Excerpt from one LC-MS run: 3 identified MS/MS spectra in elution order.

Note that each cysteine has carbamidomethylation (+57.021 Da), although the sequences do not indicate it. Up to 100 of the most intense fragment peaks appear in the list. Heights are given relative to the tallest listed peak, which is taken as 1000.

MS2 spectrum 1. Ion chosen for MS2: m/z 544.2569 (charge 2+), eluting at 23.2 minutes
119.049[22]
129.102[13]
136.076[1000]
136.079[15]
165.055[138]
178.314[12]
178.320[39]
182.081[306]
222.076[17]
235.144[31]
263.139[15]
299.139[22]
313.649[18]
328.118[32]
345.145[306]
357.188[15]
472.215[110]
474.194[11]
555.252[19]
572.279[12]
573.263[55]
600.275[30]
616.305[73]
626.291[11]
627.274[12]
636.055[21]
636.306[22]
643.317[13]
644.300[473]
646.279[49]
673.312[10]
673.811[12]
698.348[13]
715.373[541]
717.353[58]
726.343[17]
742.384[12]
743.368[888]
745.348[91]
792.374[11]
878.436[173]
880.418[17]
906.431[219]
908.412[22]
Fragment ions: 182.081 [y1] | 345.145 [y2] | 357.188 [b3] | 472.215 [b4] | 573.263 [b5] | 644.300 [b6] | 743.368 [b7] | 906.431 [b8] | 555.252 [b5-H2O] | 626.291 [b6-H2O] | 627.274 [b6-NH3] | 313.649 [b6-H2O++] | 726.343 [b7-NH3] | 616.305 [a6] | 715.373 [a7] | 878.436 [a8] | 235.144 [VY-CO internal] | 263.139 [VY internal] | 136.076 [imm Y]
Best candidate: RAEDTAVYY, fairly confident, 95%

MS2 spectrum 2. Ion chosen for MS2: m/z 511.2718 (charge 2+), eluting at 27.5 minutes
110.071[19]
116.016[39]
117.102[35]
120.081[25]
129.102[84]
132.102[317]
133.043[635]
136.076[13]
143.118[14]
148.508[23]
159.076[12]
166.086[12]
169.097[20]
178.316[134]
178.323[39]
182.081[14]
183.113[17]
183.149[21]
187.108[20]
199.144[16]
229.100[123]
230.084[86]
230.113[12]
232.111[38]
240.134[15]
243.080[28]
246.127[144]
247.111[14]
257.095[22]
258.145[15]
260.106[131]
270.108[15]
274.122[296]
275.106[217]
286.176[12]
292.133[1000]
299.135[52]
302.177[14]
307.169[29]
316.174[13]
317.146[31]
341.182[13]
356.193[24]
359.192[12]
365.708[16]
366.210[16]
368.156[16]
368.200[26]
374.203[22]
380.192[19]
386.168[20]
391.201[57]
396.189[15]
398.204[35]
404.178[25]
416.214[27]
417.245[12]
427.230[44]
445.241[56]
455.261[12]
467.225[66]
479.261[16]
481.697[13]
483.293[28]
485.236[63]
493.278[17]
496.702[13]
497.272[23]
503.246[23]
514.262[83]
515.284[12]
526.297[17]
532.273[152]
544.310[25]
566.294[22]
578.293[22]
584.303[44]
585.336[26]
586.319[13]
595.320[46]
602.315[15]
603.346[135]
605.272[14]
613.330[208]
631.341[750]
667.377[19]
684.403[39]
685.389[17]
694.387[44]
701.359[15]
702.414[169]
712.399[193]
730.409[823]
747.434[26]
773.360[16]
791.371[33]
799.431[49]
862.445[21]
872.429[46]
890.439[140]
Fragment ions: 132.102 [y1] | 292.133 [y2] | 391.201 [y3] | 374.203 [b4] | 445.241 [b5] | 532.273 [b6] | 631.341 [b7] | 316.174 [b7++] | 730.409 [b8] | 365.708 [b8++] | 890.439 [b9] | 274.122 [y2-H2O] | 356.193 [b4-H2O] | 427.230 [b5-H2O] | 514.262 [b6-H2O] | 613.330 [b7-H2O] | 307.169 [b7-H2O++] | 712.399 [b8-H2O] | 872.429 [b9-H2O] | 417.245 [a5] | 603.346 [a7] | 702.414 [a8] | 862.445 [a9] | 159.076 [GT internal] | 169.097 [SV-H2O internal] | 187.108 [SV internal] | 199.144 [VV internal] | 230.113 [GTA internal] | 232.111 [VC-CO internal] | 240.134 [ASV-H2O internal] | 258.145 [ASV internal] | 260.106 [VC internal] | 286.176 [SVV internal] | 317.146 [SGTA internal] | 359.192 [TASV internal] | 133.043 [imm C(cam)]
Best candidate: KSGTASVVCL, confident, 98%

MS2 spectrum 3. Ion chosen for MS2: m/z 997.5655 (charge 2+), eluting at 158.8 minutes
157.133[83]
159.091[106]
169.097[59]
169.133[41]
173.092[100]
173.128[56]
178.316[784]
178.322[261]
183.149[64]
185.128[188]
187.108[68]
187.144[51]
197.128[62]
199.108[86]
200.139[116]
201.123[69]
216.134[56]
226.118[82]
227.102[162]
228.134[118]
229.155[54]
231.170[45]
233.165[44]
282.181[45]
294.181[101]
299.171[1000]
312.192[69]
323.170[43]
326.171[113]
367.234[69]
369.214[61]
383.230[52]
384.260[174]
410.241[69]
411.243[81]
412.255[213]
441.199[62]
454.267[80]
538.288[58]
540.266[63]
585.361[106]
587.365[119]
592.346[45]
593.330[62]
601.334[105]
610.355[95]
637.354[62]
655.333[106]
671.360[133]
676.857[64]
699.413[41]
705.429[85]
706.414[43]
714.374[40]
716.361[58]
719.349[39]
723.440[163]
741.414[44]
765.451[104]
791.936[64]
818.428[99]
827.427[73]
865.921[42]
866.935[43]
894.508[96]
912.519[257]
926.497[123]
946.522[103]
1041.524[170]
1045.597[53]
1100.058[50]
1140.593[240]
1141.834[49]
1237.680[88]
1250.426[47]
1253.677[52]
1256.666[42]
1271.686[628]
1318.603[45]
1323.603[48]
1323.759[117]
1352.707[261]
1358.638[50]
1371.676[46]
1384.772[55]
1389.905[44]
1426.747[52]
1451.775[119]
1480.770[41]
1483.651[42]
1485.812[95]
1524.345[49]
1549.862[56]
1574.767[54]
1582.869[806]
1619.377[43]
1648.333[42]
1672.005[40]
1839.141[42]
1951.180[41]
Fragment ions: 231.170 [y2] | 671.360 [y6] | 818.428 [y7] | 946.522 [y8] | 1045.597 [y9] | 1271.686 [y11] | 1384.772 [y12] | 1485.812 [y13] | 1582.869 [y14] | 791.936 [y14++] | 185.128 [b2] | 299.171 [b3] | 412.255 [b4] | 610.355 [b6] | 723.440 [b7] | 1323.759 [b12] | 1549.862 [b14] | 1253.677 [y11-H2O] | 592.346 [b6-H2O] | 593.330 [b6-NH3] | 705.429 [b7-H2O] | 706.414 [b7-NH3] | 157.133 [a2] | 384.260 [a4] | 294.181 [LPT-H2O internal] | 312.192 [LPT internal] | 326.171 [PEV internal] | 441.199 [PEVD internal] | 454.267 [PEVK internal] | 538.288 [PTLPE internal] | 540.266 [PEVDV internal] | 601.334 [PEVKF internal] | 637.354 [PTLPEV internal]
Best candidate: ALNLPTLPEVKFPEVDVL, confident, 99%

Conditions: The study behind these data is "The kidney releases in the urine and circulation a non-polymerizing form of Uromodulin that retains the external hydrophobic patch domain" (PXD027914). Material from Homo sapiens was analysed. Experimental condition: method: Orbitrap Fusion Lumos, chymotrypsin digest, EThcD. The digesting enzyme was chymotrypsin. Fragmented using HCD.